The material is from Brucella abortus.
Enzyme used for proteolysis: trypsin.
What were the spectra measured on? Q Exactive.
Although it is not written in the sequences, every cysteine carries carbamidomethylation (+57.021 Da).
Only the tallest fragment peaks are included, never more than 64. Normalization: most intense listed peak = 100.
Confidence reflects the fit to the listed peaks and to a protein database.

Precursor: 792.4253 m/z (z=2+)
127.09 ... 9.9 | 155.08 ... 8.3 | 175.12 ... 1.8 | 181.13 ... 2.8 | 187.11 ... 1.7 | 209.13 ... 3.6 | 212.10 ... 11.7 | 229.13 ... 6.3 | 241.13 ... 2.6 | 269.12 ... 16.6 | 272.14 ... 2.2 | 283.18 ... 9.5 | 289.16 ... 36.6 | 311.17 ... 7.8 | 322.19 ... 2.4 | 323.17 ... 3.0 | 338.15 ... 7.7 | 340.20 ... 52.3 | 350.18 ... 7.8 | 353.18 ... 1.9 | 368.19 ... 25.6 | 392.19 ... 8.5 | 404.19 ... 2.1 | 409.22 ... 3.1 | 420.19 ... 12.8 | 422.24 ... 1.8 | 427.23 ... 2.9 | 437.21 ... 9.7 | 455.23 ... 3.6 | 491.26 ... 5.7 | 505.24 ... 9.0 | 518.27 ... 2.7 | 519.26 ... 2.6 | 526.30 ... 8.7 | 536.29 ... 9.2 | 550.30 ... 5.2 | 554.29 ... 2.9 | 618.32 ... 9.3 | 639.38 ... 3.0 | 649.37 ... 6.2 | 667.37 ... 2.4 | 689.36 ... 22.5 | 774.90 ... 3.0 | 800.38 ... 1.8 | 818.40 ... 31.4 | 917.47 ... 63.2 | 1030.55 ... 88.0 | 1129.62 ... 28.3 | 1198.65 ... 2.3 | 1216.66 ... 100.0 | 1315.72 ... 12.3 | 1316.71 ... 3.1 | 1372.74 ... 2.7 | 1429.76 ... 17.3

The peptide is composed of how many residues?
Residues: 16.

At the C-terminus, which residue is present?
It is arginine (R).

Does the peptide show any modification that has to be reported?
Modifications to report: none.

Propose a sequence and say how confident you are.
  GPGGVSVIVEALTDNR (99%)

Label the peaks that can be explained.
y1 = 175.12 | y2 = 289.16 | y3 = 404.19 | y4 = 505.24 | y5 = 618.32 | y6 = 689.36 | y7 = 818.40 | y8 = 917.47 | y9 = 1030.55 | y10 = 1129.62 | y11 = 1216.66 | y12 = 1315.72 | y13 = 1372.74 | y14 = 1429.76 | b2 = 155.08 | b3 = 212.10 | b4 = 269.12 | b5 = 368.19 | b6 = 455.23 | b7 = 554.29 | b8 = 667.37 | y2-NH3 = 272.14 | y11-H2O = 1198.65 | b5-H2O = 350.18 | b6-H2O = 437.21 | b7-H2O = 536.29 | b8-H2O = 649.37 | a2 = 127.09 | a4 = 241.13 | a5 = 340.20 | a6 = 427.23 | a7 = 526.30 | a8 = 639.38 | int(VS) = 187.11 | int(PGGV) = 311.17

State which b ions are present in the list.
b2, b3, b4, b5, b6, b7 and b8.

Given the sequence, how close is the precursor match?
Computed m/z 792.4230, giving +2.9 ppm error.

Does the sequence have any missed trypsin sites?
No.